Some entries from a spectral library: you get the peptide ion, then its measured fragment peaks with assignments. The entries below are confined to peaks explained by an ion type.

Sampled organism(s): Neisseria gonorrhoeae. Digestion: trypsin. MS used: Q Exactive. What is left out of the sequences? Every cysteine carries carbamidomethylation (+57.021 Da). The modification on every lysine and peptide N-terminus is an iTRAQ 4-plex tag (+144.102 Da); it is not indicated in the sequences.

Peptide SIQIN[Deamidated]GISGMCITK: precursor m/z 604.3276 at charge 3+
133.04 [0.119] Imm-C(cam)
145.06 [0.027] SG internal
145.11 [0.106] cleaved tag
204.15 [0.041] a(1)
232.14 [0.155] b(1)
240.13 [0.044] GIS-H2O internal
246.13 [0.179] CI-CO internal
258.09 [0.032] SGM-H2O internal
258.14 [0.040] GIS internal
274.12 [0.022] CI internal
276.10 [0.027] SGM internal
291.22 [0.440] y(1)
292.08 [0.024] MC internal
317.23 [0.049] a(2)
345.23 [0.204] b(2)
349.10 [0.028] GMC internal
374.25 [0.051] y(2)-H2O
392.26 [1.000] y(2)
445.29 [0.141] a(3)
473.29 [0.977] b(3)
487.34 [0.025] y(3)-H2O
505.35 [0.383] y(3)
558.37 [0.074] a(4)
569.34 [0.029] b(4)-NH3
586.37 [0.509] b(4)
647.37 [0.043] y(4)-H2O
648.35 [0.039] y(4)-NH3
665.38 [0.523] y(4)
701.40 [0.168] b(5)
730.42 [0.090] a(6)
741.39 [0.020] b(6)-NH3
758.42 [0.562] b(6)
796.42 [0.069] y(5)
843.50 [0.034] a(7)
853.44 [0.155] y(6)
871.50 [0.122] b(7)
940.48 [0.204] y(7)
958.53 [0.048] b(8)
997.55 [0.088] b(9)-H2O
1015.55 [0.149] b(9)
Match probability: 99%